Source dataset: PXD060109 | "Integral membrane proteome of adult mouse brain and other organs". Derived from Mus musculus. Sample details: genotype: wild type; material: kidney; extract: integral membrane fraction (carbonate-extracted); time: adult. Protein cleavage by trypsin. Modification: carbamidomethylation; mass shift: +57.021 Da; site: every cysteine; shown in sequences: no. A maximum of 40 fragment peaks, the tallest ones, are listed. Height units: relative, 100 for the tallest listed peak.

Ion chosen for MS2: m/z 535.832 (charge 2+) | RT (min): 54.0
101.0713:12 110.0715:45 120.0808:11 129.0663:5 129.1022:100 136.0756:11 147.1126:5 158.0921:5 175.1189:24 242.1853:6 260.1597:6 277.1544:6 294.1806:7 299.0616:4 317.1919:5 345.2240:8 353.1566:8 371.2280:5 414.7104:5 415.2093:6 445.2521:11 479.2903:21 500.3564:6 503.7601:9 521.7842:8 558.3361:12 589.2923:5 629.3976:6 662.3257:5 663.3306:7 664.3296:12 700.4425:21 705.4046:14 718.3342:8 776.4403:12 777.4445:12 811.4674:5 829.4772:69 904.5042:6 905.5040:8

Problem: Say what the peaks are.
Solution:
| m/z | ion |
|---|---|
| 175.12 | y1 +R |
| 500.36 | y4 +VII |
| 629.40 | y5 +E |
| 700.44 | y6 +A |
| 829.48 | y7 +E |
| 479.29 | y8^2+ +K |
| 242.19 | b2 +IK |
| 371.23 | b3 +E |
| 158.09 | y1-17 |
| 811.47 | y7-18 |
| 277.15 | b5-18^2+ |

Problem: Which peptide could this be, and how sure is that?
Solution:
1. IKEAEVIIR | 99%
Probable co-eluting peptide: TNHPLHQAFLQAAR [z=3] - y3 317.19, b3 353.16, y4 445.25, y5 558.34, y6 705.40, y7 776.44, y8 904.50